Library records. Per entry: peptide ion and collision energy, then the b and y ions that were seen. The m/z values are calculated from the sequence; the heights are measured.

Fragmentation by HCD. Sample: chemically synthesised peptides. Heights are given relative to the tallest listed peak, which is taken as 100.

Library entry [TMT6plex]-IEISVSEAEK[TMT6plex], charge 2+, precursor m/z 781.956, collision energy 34
343.254 70 b1
376.276 65 y1
472.297 100 b2
505.318 20 y2
576.355 35 y3
585.381 34 b3
672.413 33 b4
705.398 13 y4
771.481 19 b5
792.430 38 y5
858.513 9 b6
891.498 10 y6
978.531 27 y7
987.556 10 b7
1058.593 6 b8
1091.615 12 y8
1187.636 8 b9
1220.657 16 y9

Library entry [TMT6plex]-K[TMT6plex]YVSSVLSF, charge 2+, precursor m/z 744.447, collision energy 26
166.086 2 y1
253.118 7 y2
366.202 2 y3
468.800 3 b4²⁺
512.316 14 b5²⁺
561.850 59 b6²⁺
587.428 2 b1
618.392 100 b7²⁺
661.908 62 b8²⁺
849.560 2 b3
936.592 1 b4
1023.624 2 b5
1122.692 5 b6
1235.776 4 b7

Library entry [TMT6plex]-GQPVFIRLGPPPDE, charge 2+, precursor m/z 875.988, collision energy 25
287.192 6 b1
415.250 36 b2
457.193 6 y4
514.316 4 b7²⁺
554.246 11 y5
570.858 3 b8²⁺
599.369 3 b9²⁺
611.267 5 y6
611.371 6 b4
647.895 5 b10²⁺
696.422 4 b11²⁺
758.440 5 b5
802.462 100 b13²⁺
880.452 5 y8
1140.605 3 y10
1197.731 3 b9
1336.726 15 y12

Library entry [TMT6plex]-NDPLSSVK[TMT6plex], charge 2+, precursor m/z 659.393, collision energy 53
344.213 80 b1
376.276 41 y1
459.240 100 b2
475.344 9 y2
556.293 9 b3
562.376 5 y3
649.408 7 y4
669.377 3 b4
756.409 2 b5
762.492 1 y5
859.545 2 y6

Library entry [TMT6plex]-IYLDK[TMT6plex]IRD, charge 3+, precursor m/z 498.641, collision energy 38
134.045 3 y1
290.146 6 y2
343.254 35 b1
380.748 100 y4²⁺
403.230 5 y3
438.261 6 y5²⁺
494.803 6 y6²⁺
506.318 36 b2
546.347 75 b5²⁺
576.335 28 y7²⁺
602.889 25 b6²⁺
619.402 10 b3
734.429 34 b4
760.488 2 y4
875.515 2 y5
988.599 2 y6
1151.662 3 y7

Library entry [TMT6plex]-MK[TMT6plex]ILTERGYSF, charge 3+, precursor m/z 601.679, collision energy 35
166.086 82 y1
253.118 100 y2
359.738 86 b2²⁺
361.211 36 b1
416.280 82 b3²⁺
472.822 86 b4²⁺
523.346 57 b5²⁺
587.867 96 b6²⁺
629.304 36 y5
665.918 7 b7²⁺
721.914 54 y10²⁺
859.394 43 y7
972.479 43 y8
1085.563 29 y9

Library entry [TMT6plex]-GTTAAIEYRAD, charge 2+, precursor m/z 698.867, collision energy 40
134.045 5 y1
205.082 6 y2
287.192 10 b1
361.183 10 y3
388.239 11 b2
489.287 16 b3
524.246 74 y4
560.324 43 b4
596.830 33 b9²⁺
631.361 100 b5
632.348 25 b10²⁺
653.289 5 y5
744.445 40 b6
766.373 5 y6
837.410 9 y7
873.488 49 b7
908.447 8 y8
1009.495 6 y9
1036.551 7 b8
1110.543 3 y10

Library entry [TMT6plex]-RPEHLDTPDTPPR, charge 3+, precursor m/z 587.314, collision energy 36
175.119 44 y1
193.639 3 b1²⁺
272.172 14 y2
306.687 39 b3²⁺
341.680 2 y6²⁺
369.224 29 y3
375.216 34 b4²⁺
386.271 10 b1
431.758 13 b5²⁺
470.272 89 y4
489.272 100 b6²⁺
539.796 10 b7²⁺
585.299 9 y5
588.322 6 b8²⁺

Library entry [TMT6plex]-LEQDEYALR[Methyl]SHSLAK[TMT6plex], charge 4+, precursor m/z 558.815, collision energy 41
343.254 41 b1
376.276 44 y1
392.748 2 y5²⁺
436.264 2 y6²⁺
447.313 100 y2
472.297 58 b2
521.322 5 y7²⁺
529.277 2 b11³⁺
560.397 21 y3
577.864 14 y8²⁺
600.355 23 b3
613.383 35 y9²⁺
647.429 20 y4
681.367 6 b9²⁺
694.914 20 y10²⁺
715.382 67 b4
724.883 8 b10²⁺
759.435 7 y11²⁺
784.488 4 y5
793.412 7 b11²⁺
816.949 3 y12²⁺
844.425 31 b5
871.520 5 y6
1007.488 3 b6
1078.525 3 b7
1191.609 1 b8

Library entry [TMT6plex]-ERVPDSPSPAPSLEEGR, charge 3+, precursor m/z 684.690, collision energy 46
175.119 30 y1
232.140 52 y2
258.161 45 b2²⁺
307.695 4 b3²⁺
356.221 7 b4²⁺
359.213 15 b1
361.183 30 y3
394.201 7 y7²⁺
413.735 100 b5²⁺
457.251 16 b6²⁺
490.226 11 y4
505.777 10 b7²⁺
515.314 20 b2
549.293 23 b8²⁺
597.819 8 b9²⁺
603.310 16 y5
614.382 5 b3
633.338 14 b10²⁺
681.864 2 b11²⁺
690.342 35 y6
725.380 2 b12²⁺
769.378 7 y15²⁺
787.394 60 y7
826.462 47 b5
858.432 16 y8
913.494 11 b6
955.484 31 y9
1010.547 1 b7
1042.516 10 y10
1097.579 5 b8
1139.569 10 y11
1226.601 8 y12
1265.669 2 b10
1438.681 2 y14

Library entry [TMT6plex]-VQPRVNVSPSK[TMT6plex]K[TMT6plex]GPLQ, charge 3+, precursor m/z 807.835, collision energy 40
147.076 19 y1
260.160 6 y2
329.239 89 b1
355.729 11 b4²⁺
357.213 9 y3
414.235 6 y4
457.297 100 b2
462.285 10 b6²⁺
511.819 3 b7²⁺
555.335 10 b8²⁺
656.921 12 y8²⁺
700.437 6 y9²⁺
710.451 9 b4
771.493 18 y5
809.519 4 b5
826.006 12 b11²⁺
923.562 11 b6
983.104 5 y14²⁺
1022.631 7 b7
1047.133 22 y15²⁺
1081.672 13 b14²⁺
1109.663 13 b8
1312.835 12 y8
1399.867 5 y9

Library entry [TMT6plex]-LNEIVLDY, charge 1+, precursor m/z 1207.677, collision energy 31
343.254 18 b1
457.297 16 b2
586.340 100 b3
699.424 100 b4
798.492 88 b5
911.576 34 b6
1026.603 63 b7

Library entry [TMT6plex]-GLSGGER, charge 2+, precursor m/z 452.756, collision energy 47
175.119 100 y1
287.192 23 b1
400.276 23 b2
418.204 8 y4
487.308 21 b3
505.237 7 y5
544.329 18 b4
601.351 22 b5